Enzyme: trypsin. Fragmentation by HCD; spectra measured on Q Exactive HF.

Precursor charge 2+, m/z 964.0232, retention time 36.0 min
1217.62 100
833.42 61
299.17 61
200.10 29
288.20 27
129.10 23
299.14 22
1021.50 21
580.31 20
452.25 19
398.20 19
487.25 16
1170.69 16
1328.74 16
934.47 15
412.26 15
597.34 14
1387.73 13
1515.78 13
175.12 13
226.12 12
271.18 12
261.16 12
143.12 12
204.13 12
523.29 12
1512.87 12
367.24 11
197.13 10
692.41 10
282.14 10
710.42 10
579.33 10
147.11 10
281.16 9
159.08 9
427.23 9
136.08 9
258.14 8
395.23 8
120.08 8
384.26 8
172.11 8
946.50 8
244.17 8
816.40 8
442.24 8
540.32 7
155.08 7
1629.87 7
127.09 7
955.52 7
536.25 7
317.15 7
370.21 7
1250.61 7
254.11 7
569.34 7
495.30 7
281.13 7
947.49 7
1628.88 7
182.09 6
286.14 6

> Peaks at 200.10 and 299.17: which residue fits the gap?
The match is valine (V): gap 99.07, residue mass 99.07.

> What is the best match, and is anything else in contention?
* QAVLGAGLPVSTPC[+57.0215]TTINK	very high

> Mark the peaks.
129.10: y1-H2O, 147.11: y1, 172.11: a2, 182.09: b2-H2O, 197.13: PV internal, 200.10: b2, 261.16: y2, 271.18: a3, 281.16: b3-H2O, 282.14: b3-NH3, 286.14: STP internal, 299.17: b3, 384.26: a4, 395.23: b4-NH3, 412.26: b4, 452.25: b5-NH3, 523.29: b6-NH3, 540.32: b6, 569.34: a7, 579.33: b7-H2O, 580.31: b7-NH3, 597.34: b7, 692.41: b8-H2O, 710.42: b8, 816.40: y7-NH3, 833.42: y7, 934.47: y8, 955.52: p-NH3^2, 1021.50: y9, 1217.62: y11, 1387.73: y13, 1515.78: y15, 1628.88: y16, 1629.87: y16 M+1